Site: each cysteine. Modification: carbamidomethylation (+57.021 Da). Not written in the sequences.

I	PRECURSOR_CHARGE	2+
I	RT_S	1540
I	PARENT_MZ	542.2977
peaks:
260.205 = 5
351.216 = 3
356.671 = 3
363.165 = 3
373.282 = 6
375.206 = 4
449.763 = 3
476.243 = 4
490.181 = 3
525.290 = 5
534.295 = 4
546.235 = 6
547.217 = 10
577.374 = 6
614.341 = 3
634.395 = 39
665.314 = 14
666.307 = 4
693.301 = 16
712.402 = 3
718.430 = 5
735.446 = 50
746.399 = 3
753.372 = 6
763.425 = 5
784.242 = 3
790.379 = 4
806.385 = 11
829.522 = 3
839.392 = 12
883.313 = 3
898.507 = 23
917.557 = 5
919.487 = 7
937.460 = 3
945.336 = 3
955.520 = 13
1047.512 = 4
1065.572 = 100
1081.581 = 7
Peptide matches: {"QGYTGGFILK": "confident, 99%"}
Mods: none
Elemental formula: C51H78N12O14
Theoretical neutral mass: 1082.5760 Da
Error: +4.4 ppm
Intensity explained: 46%
Bond coverage: 6 of 9
Order not fixed by the main ion series: G6-F7, I8-K10
Ion assignments: 363.165 (int TGGF), 373.282 (y3), 375.206 (int GGFI), 449.763 (y8 2+), 546.235 (b6-H2O), 547.217 (b6-NH3), 577.374 (y5), 634.395 (y6), 693.301 (b7-H2O), 735.446 (y7), 806.385 (b8-H2O), 898.507 (y8), 955.520 (y9)

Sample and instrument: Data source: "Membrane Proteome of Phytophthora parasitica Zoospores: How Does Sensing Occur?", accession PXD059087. The origin of the sample is Phytophthora nicotianae. Conditions of this sample: material: zoospore flagella membrane fraction; time: zoospore stage; medium: V8 liquid medium, then 2% water agar for 7 days, zoospores released in water; extract: membrane-enriched (Mem-PER), SDS-PAGE gel band in-gel tryptic digest. Digest: trypsin. Instrument = timsTOF Pro.